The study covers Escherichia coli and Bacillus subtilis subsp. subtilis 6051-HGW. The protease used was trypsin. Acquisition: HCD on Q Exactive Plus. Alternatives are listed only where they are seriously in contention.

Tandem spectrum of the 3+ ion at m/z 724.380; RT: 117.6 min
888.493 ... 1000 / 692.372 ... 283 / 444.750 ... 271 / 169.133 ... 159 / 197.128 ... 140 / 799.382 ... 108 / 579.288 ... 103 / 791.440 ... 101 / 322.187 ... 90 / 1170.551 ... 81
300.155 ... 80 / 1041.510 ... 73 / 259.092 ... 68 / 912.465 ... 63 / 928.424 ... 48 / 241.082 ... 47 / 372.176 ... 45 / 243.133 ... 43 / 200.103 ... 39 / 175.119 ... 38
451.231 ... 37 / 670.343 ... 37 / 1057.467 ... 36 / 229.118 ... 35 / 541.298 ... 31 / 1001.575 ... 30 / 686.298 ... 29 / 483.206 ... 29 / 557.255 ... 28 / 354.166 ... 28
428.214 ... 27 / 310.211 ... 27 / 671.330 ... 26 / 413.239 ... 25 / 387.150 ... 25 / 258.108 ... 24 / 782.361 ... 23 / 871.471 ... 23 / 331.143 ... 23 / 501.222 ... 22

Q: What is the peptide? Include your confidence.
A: IDALQEELEEIPVIQEFR
Match probability: 99%

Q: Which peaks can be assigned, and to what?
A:
* 169.133 = int(PV-CO)
* 175.119 = y(1)
* 197.128 = int(PV)
* 229.118 = b(2)
* 241.082 = int(EE-H2O)
* 243.133 = int(EL)
* 258.108 = int(QE)
* 259.092 = int(EE)
* 300.155 = b(3)
* 310.211 = int(IPV)
* 322.187 = y(2)
* 354.166 = int(EEL-H2O)
* 372.176 = int(EEL)
* 387.150 = int(QEE)
* 413.239 = b(4)
* 428.214 = int(DALQ)
* 444.750 = y(7)^2
* 451.231 = y(3)
* 501.222 = int(EELE)
* 541.298 = b(5)
* 579.288 = y(4)
* 670.343 = b(6)
* 692.372 = y(5)
* 782.361 = b(7)-NH3
* 791.440 = y(6)
* 799.382 = b(7)
* 871.471 = y(7)-NH3
* 888.493 = y(7)
* 912.465 = b(8)
* 1001.575 = y(8)
* 1041.510 = b(9)
* 1170.551 = b(10)

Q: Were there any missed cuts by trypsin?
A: Missed sites: 0.

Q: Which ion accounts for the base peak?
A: m/z 888.493 represents y(7), namely the last 7 residues (PVIQEFR), charge 1+.